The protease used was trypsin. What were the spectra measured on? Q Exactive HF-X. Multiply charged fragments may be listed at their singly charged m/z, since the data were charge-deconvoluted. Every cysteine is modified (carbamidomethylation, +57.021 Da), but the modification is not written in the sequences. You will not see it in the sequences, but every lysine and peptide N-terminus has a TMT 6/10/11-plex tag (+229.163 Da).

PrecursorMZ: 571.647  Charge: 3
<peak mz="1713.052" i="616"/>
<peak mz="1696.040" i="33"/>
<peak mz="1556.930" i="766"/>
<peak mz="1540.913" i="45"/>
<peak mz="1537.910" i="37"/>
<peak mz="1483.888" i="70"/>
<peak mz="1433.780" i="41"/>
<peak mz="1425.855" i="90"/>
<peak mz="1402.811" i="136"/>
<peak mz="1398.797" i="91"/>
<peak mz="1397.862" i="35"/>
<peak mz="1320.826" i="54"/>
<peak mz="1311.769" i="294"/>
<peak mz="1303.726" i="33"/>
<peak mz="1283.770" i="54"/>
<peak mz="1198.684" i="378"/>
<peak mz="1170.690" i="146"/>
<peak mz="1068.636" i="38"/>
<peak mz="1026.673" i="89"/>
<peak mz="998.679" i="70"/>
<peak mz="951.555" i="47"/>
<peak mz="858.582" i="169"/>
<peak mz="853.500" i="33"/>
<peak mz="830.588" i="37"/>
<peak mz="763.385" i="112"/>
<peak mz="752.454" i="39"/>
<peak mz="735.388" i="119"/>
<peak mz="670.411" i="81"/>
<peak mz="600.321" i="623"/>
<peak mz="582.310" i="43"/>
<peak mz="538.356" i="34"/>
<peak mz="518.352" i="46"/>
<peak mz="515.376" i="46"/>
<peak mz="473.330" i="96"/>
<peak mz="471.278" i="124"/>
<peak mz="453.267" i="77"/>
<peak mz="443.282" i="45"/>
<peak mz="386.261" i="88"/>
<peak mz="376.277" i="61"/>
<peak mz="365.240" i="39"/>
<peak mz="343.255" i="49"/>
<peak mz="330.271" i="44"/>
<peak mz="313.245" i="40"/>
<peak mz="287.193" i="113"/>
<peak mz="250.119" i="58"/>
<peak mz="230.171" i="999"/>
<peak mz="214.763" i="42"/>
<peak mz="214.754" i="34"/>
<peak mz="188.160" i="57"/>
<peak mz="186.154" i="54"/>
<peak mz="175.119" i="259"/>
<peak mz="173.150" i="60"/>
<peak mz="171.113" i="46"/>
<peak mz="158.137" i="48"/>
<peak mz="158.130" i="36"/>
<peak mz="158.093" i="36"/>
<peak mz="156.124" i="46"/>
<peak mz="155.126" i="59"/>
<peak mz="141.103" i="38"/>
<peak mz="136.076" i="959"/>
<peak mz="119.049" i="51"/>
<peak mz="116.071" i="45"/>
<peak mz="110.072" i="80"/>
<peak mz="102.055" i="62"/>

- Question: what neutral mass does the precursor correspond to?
  The value is 1711.919 Da, the product of (m/z − 1.00728) and 3.

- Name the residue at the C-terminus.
  Valine [V].

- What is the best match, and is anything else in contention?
  GPSEYPTKNYV
Match probability: 99%

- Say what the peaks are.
  immonium E = 102.06 | immonium Y = 136.08 | whole tag = 230.17 | b1 = 287.19 | a3 = 443.28 | b3-H2O = 453.27 | b3 = 471.28 | b4-H2O = 582.31 | b4 = 600.32 | internal PTKN = 670.41 | a5 = 735.39 | y4 = 752.45 | b5 = 763.39 | y5 = 853.50

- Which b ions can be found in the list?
  b1, b3, b4 and b5.

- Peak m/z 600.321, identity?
  m/z 600.321: b4, the first 4 residues (GPSE), charge 1+.